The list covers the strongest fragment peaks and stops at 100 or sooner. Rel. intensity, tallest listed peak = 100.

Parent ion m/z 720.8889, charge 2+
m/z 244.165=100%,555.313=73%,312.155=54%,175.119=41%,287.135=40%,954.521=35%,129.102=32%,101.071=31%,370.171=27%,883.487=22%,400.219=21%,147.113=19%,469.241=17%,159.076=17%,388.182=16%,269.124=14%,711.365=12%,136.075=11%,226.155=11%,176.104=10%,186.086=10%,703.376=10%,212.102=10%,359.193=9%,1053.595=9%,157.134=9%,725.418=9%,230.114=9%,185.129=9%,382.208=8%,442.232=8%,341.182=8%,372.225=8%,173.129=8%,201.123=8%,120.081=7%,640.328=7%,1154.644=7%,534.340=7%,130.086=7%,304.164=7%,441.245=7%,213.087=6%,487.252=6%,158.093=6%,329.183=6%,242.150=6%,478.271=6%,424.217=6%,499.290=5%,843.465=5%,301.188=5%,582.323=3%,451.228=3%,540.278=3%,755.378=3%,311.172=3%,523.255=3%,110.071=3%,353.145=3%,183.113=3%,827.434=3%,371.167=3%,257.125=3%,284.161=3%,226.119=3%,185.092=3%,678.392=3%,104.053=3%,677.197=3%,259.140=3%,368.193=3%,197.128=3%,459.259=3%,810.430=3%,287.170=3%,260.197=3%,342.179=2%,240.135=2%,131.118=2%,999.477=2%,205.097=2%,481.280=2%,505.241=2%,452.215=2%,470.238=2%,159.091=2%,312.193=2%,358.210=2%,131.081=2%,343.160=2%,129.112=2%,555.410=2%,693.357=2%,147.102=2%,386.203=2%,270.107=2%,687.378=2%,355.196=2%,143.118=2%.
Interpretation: TGQTVAGTGIPVDPK 0.99
Modified residues: none
Theoretical neutral mass: 1439.7620 Da
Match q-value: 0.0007
From protein: OBG-type G domain-containing protein (PCOR1329_LOCUS27731, A0ABN9S9G1)
Protein positions: 388-402
Measured neutral mass: 1439.763 Da
Ion assignments: imm Q at 101.071; y1-H2O at 129.102; y1-NH3 at 130.086; a2 at 131.081; y1 at 147.113; int. GQ-CO at 158.093; b2 at 159.076; int. TV-CO at 173.129; int. TV-H2O at 183.113; int. DP-CO at 185.092; int. GQ at 186.086; int. PV at 197.128; int. TV at 201.123; int. QT-H2O at 212.102; int. DP at 213.087; y2-H2O at 226.155; int. QT at 230.114; y2 at 244.165; a3 at 259.140; b3-H2O at 269.124; b3-NH3 at 270.107; b3 at 287.135; int. QTV-H2O at 311.172; int. PVD at 312.155; int. QTV at 329.183; y3-H2O at 341.182; y3 at 359.193; b4-H2O at 370.171; int. GQTV at 386.203; b4 at 388.182; int. QTVA at 400.219; a5 at 459.259; b5-H2O at 469.241; b5 at 487.252; b6-H2O at 540.278; y5 at 555.313; y7 at 725.418; y9 at 883.487; y10 at 954.521; y11 at 1053.595; y12 at 1154.644

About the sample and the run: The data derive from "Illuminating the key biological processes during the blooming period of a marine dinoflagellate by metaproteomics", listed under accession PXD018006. The origin of the sample is Prorocentrum donghaiense. Trypsin digestion, Strata-X C18 desalting, high-pH reversed-phase fractionation into 10 fractions, each analysed twice by nano-LC-MS/MS on a Q Exactive HF, data-dependent top-30 acquisition, label-free. Conditions of this sample: material: cells (field phytoplankton); setting: coastal sea, dinoflagellate bloom area; extract: tryptic peptides, high-pH reversed-phase fraction. Digestion of the proteins employed trypsin. The instrument in this experiment was Q Exactive HF; ions were fragmented by HCD.